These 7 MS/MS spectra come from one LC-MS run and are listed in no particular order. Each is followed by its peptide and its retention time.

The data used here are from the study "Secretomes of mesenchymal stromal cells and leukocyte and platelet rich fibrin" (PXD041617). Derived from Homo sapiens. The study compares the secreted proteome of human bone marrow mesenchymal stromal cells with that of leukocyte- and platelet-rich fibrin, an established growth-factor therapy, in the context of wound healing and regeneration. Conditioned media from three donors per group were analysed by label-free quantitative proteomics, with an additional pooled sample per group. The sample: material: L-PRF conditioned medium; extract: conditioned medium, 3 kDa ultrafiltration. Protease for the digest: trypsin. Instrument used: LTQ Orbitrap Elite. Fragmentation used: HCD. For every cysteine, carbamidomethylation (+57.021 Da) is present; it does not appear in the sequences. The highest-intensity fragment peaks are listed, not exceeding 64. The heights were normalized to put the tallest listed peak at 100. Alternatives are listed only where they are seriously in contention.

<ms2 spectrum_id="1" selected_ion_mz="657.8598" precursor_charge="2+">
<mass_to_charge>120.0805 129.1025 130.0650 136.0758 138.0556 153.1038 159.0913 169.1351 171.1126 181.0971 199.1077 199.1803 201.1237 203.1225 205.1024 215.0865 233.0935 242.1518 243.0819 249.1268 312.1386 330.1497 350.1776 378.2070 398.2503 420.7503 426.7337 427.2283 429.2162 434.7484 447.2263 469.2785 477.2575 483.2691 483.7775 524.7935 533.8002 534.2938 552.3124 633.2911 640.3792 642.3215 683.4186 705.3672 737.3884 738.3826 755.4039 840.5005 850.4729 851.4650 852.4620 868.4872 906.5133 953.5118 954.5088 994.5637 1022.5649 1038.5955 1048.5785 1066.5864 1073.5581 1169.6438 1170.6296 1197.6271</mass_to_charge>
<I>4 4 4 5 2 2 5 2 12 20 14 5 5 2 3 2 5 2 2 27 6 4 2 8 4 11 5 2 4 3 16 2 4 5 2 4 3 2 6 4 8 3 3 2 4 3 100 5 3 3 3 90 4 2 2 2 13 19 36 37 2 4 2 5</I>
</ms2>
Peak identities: 249.1268 (y2), 350.1776 (y3), 447.2263 (y4), 1073.5581 (y9), 242.1518 (b2), 398.2503 (b3), 640.3792 (b5), 755.4039 (b6), 378.2070 (b6(2+)), 868.4872 (b7), 434.7484 (b7(2+)), 483.2691 (b8(2+)), 1066.5864 (b9), 533.8002 (b9(2+)), 1197.6271 (b10), 429.2162 (y4-H2O), 737.3884 (b6-H2O), 738.3826 (b6-NH3), 850.4729 (b7-H2O), 851.4650 (b7-NH3), 1048.5785 (b9-H2O), 524.7935 (b9-H2O(2+)), 1038.5955 (a9), 171.1126 (internal PT-CO), 181.0971 (internal PT-H2O), 199.1077 (internal PT), 205.1024 (internal TM-CO), 215.0865 (internal TM-H2O), 233.0935 (internal TM), 312.1386 (internal PTM-H2O), 330.1497 (internal PTM), 852.4620 (b7-NH3 isotope)
Interpretation: LQRIEDLPTMV
Posterior probability: 99%
RT: 93.1 min

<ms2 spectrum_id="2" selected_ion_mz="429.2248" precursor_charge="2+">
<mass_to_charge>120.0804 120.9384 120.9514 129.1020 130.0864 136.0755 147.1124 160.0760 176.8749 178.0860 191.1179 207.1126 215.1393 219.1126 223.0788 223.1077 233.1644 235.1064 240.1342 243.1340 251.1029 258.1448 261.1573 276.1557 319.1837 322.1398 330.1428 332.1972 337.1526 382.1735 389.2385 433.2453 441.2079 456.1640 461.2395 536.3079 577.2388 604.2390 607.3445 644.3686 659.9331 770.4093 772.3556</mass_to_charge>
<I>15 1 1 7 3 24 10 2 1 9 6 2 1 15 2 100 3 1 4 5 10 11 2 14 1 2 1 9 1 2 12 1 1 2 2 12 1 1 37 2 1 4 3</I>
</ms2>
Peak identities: 147.1124 (y1), 276.1557 (y2), 389.2385 (y3), 536.3079 (y4), 607.3445 (y5), 770.4093 (y6), 251.1029 (b2), 322.1398 (b3), 129.1020 (y1-H2O), 130.0864 (y1-NH3), 258.1448 (y2-H2O), 223.1077 (a2), 191.1179 (internal AF-CO), 207.1126 (internal YA-CO), 215.1393 (internal LE-CO), 219.1126 (internal AF), 233.1644 (internal FL-CO), 235.1064 (internal YA), 243.1340 (internal LE), 261.1573 (internal FL), 332.1972 (internal AFL), 382.1735 (internal YAF), 461.2395 (internal AFLE), 120.0804 (Imm-F), 136.0755 (Imm-Y)
Interpretation: SYAFLEK
Posterior probability: 99%
RT: 47.7 min

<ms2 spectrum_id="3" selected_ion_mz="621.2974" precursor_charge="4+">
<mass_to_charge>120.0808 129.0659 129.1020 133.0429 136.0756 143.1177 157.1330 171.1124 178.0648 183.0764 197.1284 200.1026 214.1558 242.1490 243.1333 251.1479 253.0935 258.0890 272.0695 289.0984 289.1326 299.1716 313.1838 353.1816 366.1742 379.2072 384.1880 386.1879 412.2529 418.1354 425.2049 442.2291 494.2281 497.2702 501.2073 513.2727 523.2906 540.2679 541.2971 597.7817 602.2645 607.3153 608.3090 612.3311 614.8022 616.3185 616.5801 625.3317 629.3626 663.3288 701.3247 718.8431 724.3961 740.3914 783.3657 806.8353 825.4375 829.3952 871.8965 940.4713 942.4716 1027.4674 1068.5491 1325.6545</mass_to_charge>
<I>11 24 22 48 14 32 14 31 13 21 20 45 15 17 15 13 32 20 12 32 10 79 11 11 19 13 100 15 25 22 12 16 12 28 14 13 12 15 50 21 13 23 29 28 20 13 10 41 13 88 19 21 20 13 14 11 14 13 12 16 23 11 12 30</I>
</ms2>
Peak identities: 384.1880 (y3), 497.2702 (y4), 625.3317 (y5), 724.3961 (y6), 825.4375 (y7), 940.4713 (y8), 1068.5491 (y9), 614.8022 (y10(2+)), 1325.6545 (y11), 663.3288 (y11(2+)), 871.8965 (y14(2+)), 171.1124 (b2), 299.1716 (b3), 412.2529 (b4), 541.2971 (b5), 612.3311 (b6), 740.3914 (b7), 366.1742 (y3-H2O), 607.3153 (y5-H2O), 608.3090 (y5-NH3), 718.8431 (y12-H2O(2+)), 783.3657 (y13-NH3(2+)), 1027.4674 (y17-NH3(2+)), 523.2906 (b5-H2O), 143.1177 (a2), 200.1026 (internal AQ), 214.1558 (internal QL-CO), 242.1490 (internal QL), 243.1333 (internal LE), 251.1479 (internal IH), 253.0935 (internal HD), 258.0890 (internal PC), 289.0984 (internal QC), 289.1326 (internal CK), 313.1838 (internal AQL), 379.2072 (internal QIH), 386.1879 (internal PCK), 418.1354 (internal CQE), 442.2291 (internal AQLE), 701.3247 (internal PCKDTV), 133.0429 (Imm-C(cam))
Interpretation: VAQLEAQCQEPCKDTVQIHDI
Posterior probability: 99%
RT: 60.3 min

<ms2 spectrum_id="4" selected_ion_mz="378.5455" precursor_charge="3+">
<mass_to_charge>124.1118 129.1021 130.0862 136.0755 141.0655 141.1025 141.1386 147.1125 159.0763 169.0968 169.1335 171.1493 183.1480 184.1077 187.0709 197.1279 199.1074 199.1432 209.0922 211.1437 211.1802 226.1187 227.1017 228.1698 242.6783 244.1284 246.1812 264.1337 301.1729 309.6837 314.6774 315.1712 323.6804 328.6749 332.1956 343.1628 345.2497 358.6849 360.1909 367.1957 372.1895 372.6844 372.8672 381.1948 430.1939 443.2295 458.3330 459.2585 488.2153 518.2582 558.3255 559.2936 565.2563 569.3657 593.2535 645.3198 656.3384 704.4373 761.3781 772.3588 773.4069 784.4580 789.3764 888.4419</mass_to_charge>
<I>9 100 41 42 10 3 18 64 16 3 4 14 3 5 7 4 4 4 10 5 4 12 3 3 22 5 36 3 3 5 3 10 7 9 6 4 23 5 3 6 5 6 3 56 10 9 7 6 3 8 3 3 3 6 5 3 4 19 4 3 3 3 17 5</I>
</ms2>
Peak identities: 147.1125 (y1), 246.1812 (y2), 345.2497 (y3), 458.3330 (y4), 704.4373 (y6), 244.1284 (b2), 430.1939 (b4), 593.2535 (b5), 789.3764 (b7), 888.4419 (b8), 129.1021 (y1-H2O), 130.0862 (y1-NH3), 228.1698 (y2-H2O), 226.1187 (b2-H2O), 227.1017 (b2-NH3), 772.3588 (b7-NH3), 761.3781 (a7), 372.8672 (precursor-NH3(3+)), 159.0763 (internal GE-CO), 169.1335 (internal T[Dehydrated]L-CO), 171.1493 (internal VV-CO), 187.0709 (internal GE), 197.1279 (internal T[Dehydrated]L), 199.1432 (internal VV), 360.1909 (internal YT[Dehydrated]L), 459.2585 (internal YT[Dehydrated]LV), 136.0755 (Imm-Y)
Interpretation: DKGEYT[Dehydrated]LVVK
Posterior probability: 90%
RT: 36.4 min

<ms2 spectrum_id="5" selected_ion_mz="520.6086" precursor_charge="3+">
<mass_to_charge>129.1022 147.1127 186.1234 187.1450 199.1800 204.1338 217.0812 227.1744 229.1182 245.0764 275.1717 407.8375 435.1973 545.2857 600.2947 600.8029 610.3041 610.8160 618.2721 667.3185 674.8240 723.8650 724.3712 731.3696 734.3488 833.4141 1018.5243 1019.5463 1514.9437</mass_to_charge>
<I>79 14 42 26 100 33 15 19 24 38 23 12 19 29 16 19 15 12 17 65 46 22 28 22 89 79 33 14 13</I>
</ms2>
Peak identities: 147.1127 (y1), 204.1338 (y2), 275.1717 (y3), 435.1973 (y4), 734.3488 (y7), 833.4141 (y8), 1018.5243 (y10), 545.2857 (y11(2+)), 667.3185 (y13(2+)), 723.8650 (y14(2+)), 227.1744 (b2), 129.1022 (y1-H2O), 186.1234 (y2-H2O), 600.8029 (y12-H2O(2+)), 199.1800 (a2), 217.0812 (internal DE-CO), 229.1182 (internal LD), 245.0764 (internal DE), 724.3712 (y14(2+) isotope)
Interpretation: ILDEAGKVGELCAGK
Posterior probability: 99%
RT: 47.2 min

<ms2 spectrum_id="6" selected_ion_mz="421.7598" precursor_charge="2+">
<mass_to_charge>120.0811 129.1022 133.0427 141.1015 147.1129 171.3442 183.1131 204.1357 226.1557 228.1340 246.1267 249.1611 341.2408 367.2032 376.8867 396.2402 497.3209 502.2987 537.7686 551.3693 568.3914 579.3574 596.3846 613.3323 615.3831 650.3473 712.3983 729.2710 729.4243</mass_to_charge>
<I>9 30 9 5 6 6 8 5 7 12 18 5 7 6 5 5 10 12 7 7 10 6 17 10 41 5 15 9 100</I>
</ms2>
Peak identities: 502.2987 (y4), 615.3831 (y5), 729.4243 (y6), 228.1340 (b2), 497.3209 (b4), 249.1611 (b4(2+)), 596.3846 (b5), 712.3983 (y6-NH3), 579.3574 (b5-NH3), 568.3914 (a5)
Interpretation: INIRVLD
Posterior probability: 99%
RT: 63.4 min

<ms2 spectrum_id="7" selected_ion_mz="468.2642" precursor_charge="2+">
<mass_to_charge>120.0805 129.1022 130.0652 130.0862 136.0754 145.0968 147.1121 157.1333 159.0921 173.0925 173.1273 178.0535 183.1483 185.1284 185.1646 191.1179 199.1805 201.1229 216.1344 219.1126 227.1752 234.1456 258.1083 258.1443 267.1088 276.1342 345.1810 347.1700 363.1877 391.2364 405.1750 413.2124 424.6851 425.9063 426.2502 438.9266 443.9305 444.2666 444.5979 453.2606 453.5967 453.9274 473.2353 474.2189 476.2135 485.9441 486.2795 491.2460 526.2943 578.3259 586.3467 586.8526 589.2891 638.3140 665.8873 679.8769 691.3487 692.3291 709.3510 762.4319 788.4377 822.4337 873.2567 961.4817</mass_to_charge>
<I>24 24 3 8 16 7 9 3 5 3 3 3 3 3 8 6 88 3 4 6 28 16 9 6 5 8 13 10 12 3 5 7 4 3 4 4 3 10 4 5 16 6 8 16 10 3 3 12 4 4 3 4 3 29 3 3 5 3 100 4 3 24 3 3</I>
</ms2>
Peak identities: 147.1121 (y1), 234.1456 (y2), 363.1877 (y3), 491.2460 (y4), 638.3140 (y5), 709.3510 (y6), 822.4337 (y7), 227.1752 (b2), 129.1022 (y1-H2O), 130.0862 (y1-NH3), 216.1344 (y2-H2O), 473.2353 (y4-H2O), 474.2189 (y4-NH3), 692.3291 (y6-NH3), 199.1805 (a2), 157.1333 (internal LA-CO), 185.1284 (internal LA), 191.1179 (internal AF-CO), 219.1126 (internal AF), 258.1083 (internal QE), 276.1342 (internal FQ), 347.1700 (internal AFQ), 405.1750 (internal FQE), 476.2135 (internal AFQE), 120.0805 (Imm-F)
Interpretation: LLAFQESK
Posterior probability: 99%
RT: 44.4 min